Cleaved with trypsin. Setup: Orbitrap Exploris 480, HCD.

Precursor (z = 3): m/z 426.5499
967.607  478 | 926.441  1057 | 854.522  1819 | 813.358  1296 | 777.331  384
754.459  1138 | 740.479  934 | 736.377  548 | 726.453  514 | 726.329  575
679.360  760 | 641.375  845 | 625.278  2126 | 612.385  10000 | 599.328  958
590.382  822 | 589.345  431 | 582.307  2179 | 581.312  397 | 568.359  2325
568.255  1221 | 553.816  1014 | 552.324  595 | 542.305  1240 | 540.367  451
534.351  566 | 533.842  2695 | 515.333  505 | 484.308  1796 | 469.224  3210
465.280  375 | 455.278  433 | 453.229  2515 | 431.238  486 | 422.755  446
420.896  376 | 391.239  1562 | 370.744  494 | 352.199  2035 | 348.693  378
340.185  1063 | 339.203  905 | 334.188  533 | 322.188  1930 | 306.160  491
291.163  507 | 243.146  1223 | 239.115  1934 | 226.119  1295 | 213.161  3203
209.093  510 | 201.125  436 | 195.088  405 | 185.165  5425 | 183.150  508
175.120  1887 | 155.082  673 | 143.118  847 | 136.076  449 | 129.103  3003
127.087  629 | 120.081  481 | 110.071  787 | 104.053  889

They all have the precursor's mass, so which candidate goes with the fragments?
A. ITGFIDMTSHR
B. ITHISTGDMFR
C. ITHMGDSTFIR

ITHISTGDMFR, candidate B.

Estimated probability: 0.99
Matched peaks:
- y1, 175.120
- y2, 322.188
- y3, 453.229
- y4, 568.255
- y5, 625.278
- y6, 726.329
- y7, 813.358
- y8, 926.441
- b3, 352.199
- b4, 465.280
- b3-18, 334.188
- immonium M, 104.053
- immonium H, 110.071
- immonium F, 120.081